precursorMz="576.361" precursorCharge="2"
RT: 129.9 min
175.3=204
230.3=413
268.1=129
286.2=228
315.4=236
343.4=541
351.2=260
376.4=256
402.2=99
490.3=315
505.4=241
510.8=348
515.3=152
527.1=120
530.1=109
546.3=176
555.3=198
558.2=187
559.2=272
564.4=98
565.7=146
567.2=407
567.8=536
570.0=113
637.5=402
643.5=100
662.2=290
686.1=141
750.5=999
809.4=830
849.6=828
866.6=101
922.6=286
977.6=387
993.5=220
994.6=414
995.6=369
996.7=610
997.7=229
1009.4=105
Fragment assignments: 175.3 = y(1), 286.2 = y(2)-NH3, 315.4 = a(1), 343.4 = b(1), 402.2 = y(3), 490.3 = b(2), 515.3 = y(4), 567.8 = parent-H2O(2+), 637.5 = b(3), 750.5 = b(4), 809.4 = y(6), 849.6 = b(5), 977.6 = b(6)
Best match: [TMT6plex]-LFFLVQR
Probability: 0.99
Share of listed intensity explained: 48% | Bonds covered: 6 of 6 | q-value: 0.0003 | Source protein: Uncharacterized protein (PAPYR_4382, A0ABQ8UQL2) | Protein positions: 6-12

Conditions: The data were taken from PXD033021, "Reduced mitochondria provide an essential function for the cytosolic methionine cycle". The sample material stems from Paratrimastix pyriformis. Conditions of this sample: material: cells; tmt channels: differential centrifugation subcellular fractions (LOPIT). Digested with trypsin. Recorded with CID fragmentation (instrument: Orbitrap Fusion). MS2 resolution: low (0.5 m/z tolerance).